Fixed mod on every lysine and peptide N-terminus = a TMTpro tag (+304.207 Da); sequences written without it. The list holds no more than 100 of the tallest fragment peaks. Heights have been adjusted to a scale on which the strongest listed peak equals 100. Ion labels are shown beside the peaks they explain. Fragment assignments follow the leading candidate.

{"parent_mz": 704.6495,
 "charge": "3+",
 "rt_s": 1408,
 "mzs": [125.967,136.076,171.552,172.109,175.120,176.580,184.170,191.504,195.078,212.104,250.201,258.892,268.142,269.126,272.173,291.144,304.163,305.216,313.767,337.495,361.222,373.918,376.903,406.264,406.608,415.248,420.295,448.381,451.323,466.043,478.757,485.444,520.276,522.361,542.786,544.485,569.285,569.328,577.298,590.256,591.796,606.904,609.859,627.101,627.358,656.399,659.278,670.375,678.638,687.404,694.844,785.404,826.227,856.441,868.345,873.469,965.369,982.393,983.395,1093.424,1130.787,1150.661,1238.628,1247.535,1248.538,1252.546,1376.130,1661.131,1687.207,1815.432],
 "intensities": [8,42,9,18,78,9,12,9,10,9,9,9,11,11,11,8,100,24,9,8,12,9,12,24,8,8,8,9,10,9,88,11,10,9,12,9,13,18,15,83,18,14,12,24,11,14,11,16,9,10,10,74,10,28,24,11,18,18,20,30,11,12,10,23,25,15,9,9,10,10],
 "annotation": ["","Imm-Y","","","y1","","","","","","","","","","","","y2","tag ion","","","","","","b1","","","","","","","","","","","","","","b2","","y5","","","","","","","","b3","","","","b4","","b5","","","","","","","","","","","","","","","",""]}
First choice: TYTDAM[+15.9949]QNYNGNDER, probability 99%
PTMs: oxidation on M6
Monoisotopic mass: 2110.9187 Da
Mass error: +3.8 ppm
Matched intensity: 38%
From protein: Tetraspanin-7 (Tspan7, Q62283)

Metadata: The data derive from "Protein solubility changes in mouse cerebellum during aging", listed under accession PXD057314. Species: Mus musculus. Experimental condition: run type: fraction series; material: cerebellum; fraction: 30. The protease here was trypsin. Measured on Orbitrap Exploris 480 (HCD).